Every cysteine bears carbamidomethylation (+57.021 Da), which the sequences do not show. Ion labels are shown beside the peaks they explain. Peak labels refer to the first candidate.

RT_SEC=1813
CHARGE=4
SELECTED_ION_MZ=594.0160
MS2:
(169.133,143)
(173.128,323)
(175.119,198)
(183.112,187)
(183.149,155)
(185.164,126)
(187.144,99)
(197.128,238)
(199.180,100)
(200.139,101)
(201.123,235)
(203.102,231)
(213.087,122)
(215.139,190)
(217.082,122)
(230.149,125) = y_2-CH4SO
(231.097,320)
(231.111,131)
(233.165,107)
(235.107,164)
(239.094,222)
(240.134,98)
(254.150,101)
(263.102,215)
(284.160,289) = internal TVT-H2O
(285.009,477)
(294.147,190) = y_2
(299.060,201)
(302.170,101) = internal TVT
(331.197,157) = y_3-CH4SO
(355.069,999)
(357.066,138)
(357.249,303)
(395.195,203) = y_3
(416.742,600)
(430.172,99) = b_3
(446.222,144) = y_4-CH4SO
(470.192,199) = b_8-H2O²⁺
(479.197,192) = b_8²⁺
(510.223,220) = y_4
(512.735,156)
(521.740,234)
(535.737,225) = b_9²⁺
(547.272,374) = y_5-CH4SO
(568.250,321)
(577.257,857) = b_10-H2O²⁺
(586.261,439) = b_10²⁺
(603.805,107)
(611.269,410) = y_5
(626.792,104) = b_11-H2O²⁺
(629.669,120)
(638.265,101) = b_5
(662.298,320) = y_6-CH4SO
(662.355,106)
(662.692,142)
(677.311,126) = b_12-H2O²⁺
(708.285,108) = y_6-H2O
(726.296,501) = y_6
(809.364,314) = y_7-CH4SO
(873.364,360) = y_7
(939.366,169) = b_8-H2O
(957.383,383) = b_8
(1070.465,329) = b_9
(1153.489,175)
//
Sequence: EYHHAFDGITVTEFDTDTM(+15.99)K [99%]
Modified residues: oxidation on M19
Share of listed intensity explained: 47%
Cleavages seen: 11 of 19
Neutral mass: 2372.035 Da
Residues whose order the peaks leave open: E1-H3, H4-A5, F6-G8, V11-E13, M19-K20

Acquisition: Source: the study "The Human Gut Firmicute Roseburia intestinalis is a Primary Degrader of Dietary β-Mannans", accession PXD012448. The sample analysed here came from Roseburia intestinalis L1-82. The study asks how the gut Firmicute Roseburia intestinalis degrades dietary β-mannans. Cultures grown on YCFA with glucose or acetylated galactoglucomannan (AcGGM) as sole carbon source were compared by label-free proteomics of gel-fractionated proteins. Sample conditions: strain: L1-82; genome: PRJNA30005; medium: YCFA with 0.5% glucose; time: mid-exponential phase. Proteolysis: trypsin. The spectra come from Q Exactive, and fragmentation was by HCD.